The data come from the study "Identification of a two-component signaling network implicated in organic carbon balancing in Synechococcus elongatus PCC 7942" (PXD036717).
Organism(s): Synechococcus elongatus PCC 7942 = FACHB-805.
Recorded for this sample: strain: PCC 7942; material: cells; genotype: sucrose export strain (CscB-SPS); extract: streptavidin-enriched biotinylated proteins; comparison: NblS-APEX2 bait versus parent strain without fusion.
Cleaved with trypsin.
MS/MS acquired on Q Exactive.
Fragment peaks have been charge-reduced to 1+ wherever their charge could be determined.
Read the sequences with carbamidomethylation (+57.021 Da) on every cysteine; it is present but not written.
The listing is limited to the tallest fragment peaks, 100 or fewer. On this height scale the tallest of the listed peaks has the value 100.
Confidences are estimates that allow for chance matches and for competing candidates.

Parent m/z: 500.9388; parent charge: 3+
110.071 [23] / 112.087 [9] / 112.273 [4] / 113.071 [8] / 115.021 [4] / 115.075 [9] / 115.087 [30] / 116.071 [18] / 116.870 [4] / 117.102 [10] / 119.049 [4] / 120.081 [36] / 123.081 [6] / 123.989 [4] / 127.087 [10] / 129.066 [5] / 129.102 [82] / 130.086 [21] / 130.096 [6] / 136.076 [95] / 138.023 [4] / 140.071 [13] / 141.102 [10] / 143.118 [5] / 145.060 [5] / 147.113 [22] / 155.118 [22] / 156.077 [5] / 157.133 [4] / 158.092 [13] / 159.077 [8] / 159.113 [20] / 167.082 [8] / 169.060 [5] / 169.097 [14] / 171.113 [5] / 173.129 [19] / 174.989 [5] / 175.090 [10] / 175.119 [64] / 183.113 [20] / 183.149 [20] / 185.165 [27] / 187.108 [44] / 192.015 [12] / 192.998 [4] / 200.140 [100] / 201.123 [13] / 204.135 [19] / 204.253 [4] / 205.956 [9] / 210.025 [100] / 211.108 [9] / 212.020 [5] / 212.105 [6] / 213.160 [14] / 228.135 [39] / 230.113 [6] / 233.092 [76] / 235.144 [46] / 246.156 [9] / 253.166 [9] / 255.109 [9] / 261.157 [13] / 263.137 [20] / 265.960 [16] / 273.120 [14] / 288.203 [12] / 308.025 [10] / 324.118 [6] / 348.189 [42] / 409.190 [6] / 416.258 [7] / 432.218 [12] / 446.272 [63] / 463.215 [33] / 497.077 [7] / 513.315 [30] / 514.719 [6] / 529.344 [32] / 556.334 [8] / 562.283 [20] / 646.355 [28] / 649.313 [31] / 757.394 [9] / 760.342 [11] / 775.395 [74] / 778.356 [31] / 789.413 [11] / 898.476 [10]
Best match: LRKDPLESVDSGGK [very high]
Mods: none; Formula: C63H109N19O23; Theoretical neutral mass: 1499.7944 Da; Share of listed intensity explained: 24%; Protein: Mg-protoporphyrin IX chelatase (Synpcc7942_0583, Q31QQ4); Organism: Synechococcus elongatus; Neutral mass: 1499.795 Da
Fragment matches:
m/z 112.087: immonium R-NH3
m/z 127.087: b2-NH3²⁺
m/z 129.102: y1-H2O
m/z 130.086: y1-NH3
m/z 147.113: y1
m/z 187.108: y2-NH3
m/z 204.135: y2
m/z 253.166: b2-NH3
m/z 261.157: y3
m/z 348.189: y4
m/z 463.215: y5
m/z 513.315: b4
m/z 562.283: y6
m/z 649.313: y7
m/z 760.342: y8-H2O
m/z 778.356: y8